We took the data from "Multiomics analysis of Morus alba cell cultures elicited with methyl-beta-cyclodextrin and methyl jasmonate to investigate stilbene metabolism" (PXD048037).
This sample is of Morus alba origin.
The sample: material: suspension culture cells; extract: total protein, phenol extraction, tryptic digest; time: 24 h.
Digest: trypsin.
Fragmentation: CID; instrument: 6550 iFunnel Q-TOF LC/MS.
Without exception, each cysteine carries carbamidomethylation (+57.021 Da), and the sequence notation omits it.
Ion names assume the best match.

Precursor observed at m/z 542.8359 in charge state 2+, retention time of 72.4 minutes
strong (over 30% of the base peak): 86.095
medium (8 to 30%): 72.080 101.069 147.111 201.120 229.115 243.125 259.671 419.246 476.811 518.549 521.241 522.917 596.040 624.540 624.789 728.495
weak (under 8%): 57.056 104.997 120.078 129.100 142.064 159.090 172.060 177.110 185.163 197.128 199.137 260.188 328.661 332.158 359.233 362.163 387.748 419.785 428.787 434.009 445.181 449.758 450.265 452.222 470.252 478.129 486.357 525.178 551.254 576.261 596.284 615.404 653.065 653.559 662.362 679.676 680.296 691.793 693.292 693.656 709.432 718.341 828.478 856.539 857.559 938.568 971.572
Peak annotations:
147.111 → y1
486.357 → y4
615.404 → y5
728.495 → y6
856.539 → y7
428.787 → y7++
971.572 → y8
229.115 → b2
470.252 → b4
938.568 → b8
129.100 → y1-H2O
201.120 → a2
86.095 → immonium L/I
101.069 → immonium Q
Putative IDs:
1) LDQLQ(deam)LLLK: 98%
PTMs: deamidation on Q5
Chemical formula: C50H89N11O15
Theoretical neutral mass: 1083.6540 Da
Mass error: +3.0 ppm
Backbone bonds with an ion: 6 of 8
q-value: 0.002
Residues whose order the peaks leave open: none